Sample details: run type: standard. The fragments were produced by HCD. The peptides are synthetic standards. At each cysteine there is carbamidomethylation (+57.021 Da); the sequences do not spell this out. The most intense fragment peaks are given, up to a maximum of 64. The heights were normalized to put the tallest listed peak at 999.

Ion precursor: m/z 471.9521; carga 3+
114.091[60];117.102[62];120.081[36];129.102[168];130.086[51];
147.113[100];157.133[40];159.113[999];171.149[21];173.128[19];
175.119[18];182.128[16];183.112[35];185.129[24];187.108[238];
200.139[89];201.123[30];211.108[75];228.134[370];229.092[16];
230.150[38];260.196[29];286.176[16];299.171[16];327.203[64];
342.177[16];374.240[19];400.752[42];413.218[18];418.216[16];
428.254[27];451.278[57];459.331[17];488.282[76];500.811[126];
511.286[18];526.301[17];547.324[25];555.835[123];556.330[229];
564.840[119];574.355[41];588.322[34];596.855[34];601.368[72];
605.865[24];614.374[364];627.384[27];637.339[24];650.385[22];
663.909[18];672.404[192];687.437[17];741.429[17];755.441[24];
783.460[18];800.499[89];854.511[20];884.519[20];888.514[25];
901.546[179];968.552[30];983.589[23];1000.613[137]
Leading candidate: SVVQVTKAINNIK [0.99]
Mods: none; Molecular formula: C62H112N18O19; Precursor neutral mass: 1412.834 Da; Residues the ladder does not order: none
Fragment annotation: [(147.11, "y1 +K"), (260.20, "y2 +I"), (374.24, "y3 +N"), (488.28, "y4 +N"), (601.37, "y5 +I"), (672.40, "y6 +A"), (800.50, "y7 +K"), (400.75, "y7 2+"), (901.55, "y8 +T"), (451.28, "y8 2+"), (1000.61, "y9 +V"), (500.81, "y9 2+"), (564.84, "y10 2+ +Q"), (614.37, "y11 2+ +V"), (663.91, "y12 2+ +V"), (187.11, "b2 +SV"), (286.18, "b3 +V"), (129.10, "y1-H2O"), (130.09, "y1-NH3"), (884.52, "y8-NH3"), (983.59, "y9-NH3"), (555.84, "y10-H2O 2+"), (556.33, "y10-NH3 2+"), (605.87, "y11-NH3 2+"), (159.11, "a2"), (157.13, "int AI-CO"), (173.13, "int VT-CO"), (183.11, "int VT-H2O"), (185.13, "int AI"), (200.14, "int KA"), (201.12, "int VT"), (228.13, "int VQ"), (229.09, "int NN"), (230.15, "int TK"), (299.17, "int AIN"), (327.20, "int VVQ"), (342.18, "int INN")]